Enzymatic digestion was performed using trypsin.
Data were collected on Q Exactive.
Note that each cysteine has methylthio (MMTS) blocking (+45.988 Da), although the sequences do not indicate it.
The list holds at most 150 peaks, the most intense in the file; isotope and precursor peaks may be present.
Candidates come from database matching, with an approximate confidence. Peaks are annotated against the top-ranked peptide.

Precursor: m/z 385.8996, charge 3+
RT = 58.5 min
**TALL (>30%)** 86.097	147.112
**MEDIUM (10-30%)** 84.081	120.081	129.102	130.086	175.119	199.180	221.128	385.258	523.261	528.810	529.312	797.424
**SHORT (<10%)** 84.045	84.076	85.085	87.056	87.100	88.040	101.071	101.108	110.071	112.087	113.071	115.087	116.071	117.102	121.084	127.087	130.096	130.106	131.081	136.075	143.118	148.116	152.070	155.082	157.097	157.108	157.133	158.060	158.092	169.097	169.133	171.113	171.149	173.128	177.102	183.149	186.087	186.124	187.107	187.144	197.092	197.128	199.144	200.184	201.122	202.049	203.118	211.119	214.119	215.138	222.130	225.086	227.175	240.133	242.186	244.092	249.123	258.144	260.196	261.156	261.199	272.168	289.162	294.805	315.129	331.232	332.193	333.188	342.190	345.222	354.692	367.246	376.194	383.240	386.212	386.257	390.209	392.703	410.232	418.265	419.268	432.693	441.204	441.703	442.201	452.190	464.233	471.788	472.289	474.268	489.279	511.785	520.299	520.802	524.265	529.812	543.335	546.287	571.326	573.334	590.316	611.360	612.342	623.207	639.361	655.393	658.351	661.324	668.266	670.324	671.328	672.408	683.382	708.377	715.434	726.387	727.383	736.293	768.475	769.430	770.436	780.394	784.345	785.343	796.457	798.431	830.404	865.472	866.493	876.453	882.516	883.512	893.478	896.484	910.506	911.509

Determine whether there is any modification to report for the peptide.
Negative.

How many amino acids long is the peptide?
11 residues long.

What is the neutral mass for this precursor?
From (m/z − 1.00728) × 3 we get 1154.677 Da.

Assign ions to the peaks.
147.112 (y1+) | 260.196 (y2+) | 331.232 (y3+) | 418.265 (y4+) | 715.434 (y7+) | 471.788 (y9++) | 528.810 (y10++) | 214.119 (b2+) | 896.484 (b9+) | 129.102 (y1-H2O+) | 130.086 (y1-NH3+) | 242.186 (y2-H2O+) | 201.122 (y4-NH3++) | 197.092 (b2-NH3+) | 520.299 (b5-H2O+) | 186.124 (a2+) | 158.092 (NA-CO internal) | 186.087 (NA internal) | 342.190 (NAR internal) | 84.081 (K-NH3 immonium) | 86.097 (L/I immonium) | 87.056 (N immonium) | 101.108 (K immonium) | 112.087 (R-NH3 immonium) | 85.085 (K-NH3 immonium isotope) | 87.100 (L/I immonium isotope) | 130.106 (y1-H2O+ isotope) | 148.116 (y1+ isotope) | 261.199 (y2+ isotope) | 419.268 (y4+ isotope) | 472.289 (y9++ isotope) | 529.312 (y10++ isotope) | 529.812 (y10++ 2nd isotope)

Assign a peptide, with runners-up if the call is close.
VNARPSLSAIK (prob. 99%)

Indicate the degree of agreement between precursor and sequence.
Computed m/z 385.8997, giving -0.2 ppm error.

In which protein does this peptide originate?
Iron transporter SMF3 (SMF3, Q12078), residues 237 to 247.